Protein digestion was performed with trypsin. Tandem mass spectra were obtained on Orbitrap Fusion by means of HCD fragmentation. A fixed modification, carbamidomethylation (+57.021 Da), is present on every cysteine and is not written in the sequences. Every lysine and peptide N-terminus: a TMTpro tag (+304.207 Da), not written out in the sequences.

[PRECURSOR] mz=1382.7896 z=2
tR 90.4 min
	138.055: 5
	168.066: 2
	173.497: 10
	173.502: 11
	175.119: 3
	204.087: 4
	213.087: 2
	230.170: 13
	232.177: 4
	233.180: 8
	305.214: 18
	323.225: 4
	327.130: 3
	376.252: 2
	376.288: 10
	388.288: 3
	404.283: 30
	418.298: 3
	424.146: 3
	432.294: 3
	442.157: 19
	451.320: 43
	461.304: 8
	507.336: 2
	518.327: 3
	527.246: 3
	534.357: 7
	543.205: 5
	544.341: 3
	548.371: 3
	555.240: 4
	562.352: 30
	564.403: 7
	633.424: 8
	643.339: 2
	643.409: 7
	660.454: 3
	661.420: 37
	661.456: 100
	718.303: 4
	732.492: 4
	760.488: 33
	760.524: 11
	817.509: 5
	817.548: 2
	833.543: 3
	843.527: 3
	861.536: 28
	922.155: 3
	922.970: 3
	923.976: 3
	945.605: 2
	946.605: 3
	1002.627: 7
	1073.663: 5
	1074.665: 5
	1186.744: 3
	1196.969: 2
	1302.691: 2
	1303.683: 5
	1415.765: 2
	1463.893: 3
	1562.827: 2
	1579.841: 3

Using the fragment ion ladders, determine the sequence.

Precursor m/z 1382.7896 at 2+ works out to 2763.565 Da neutral mass.

y ladder from the C-terminus, baseline water + proton = 19.018:
y1 451.320: +432.302 = K(+304.21)
y2 564.403: +113.083 = L/I
y3 661.456: +97.053 = P
y4 760.524: +99.068 = V
y6 945.605: +185.081 = a gap consistent with A + N, or G + Q
y7 1002.627: +57.022 = G
y8 1073.663: +71.036 = A
y9 1186.744: +113.081 = L/I
End of the y ladder to MH+: 1577.83 = unidentified residues

Beginning at a proton (1.007), read the b ions from the N-terminus:
b1 404.283: +403.276 = V with the terminal +304.21
b2 461.304: +57.021 = G
b3 562.352: +101.048 = T
b4 661.420: +99.068 = V
b5 760.488: +99.068 = V
b6 861.536: +101.048 = T
b ion 1302.691: +441.155 = unidentified residues
b ion 1415.765: +113.074 = L/I

From b 1415.765, y 1186.744 and the neutral mass: 163.07 = Y

Combined: VGTVVT(441.155 Da)LYLAG(185.081 Da)VPLK. These steps give only the mass of each gap. I and L are not distinguished.

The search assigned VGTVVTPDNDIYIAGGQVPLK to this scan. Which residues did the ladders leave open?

441.155 Da is PDND, whose residues add up to 441.150.
185.081 Da is GQ, whose residues add up to 185.080.
Calculated mass 2763.567 Da; observed 2763.565 Da.

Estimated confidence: 99%
Labelled peaks: 213.087 = int. PD, 305.214 = tag ion, 327.130 = int. PDN, 376.288 = a1, 404.283 = b1, 442.157 = int. PDND, 451.320 = y1, 461.304 = b2, 534.357 = a3, 544.341 = b3-H2O, 555.240 = int. PDNDI, 562.352 = b3, 564.403 = y2, 633.424 = a4, 643.409 = b4-H2O, 661.420 = b4, 661.456 = y3, 718.303 = int. PDNDIY, 732.492 = a5, 760.488 = b5, 760.524 = y4, 833.543 = a6, 843.527 = b6-H2O, 861.536 = b6, 945.605 = y6, 946.605 = y6 isotope, 1002.627 = y7, 1073.663 = y8, 1074.665 = y8 isotope, 1186.744 = y9, 1302.691 = b10, 1415.765 = b11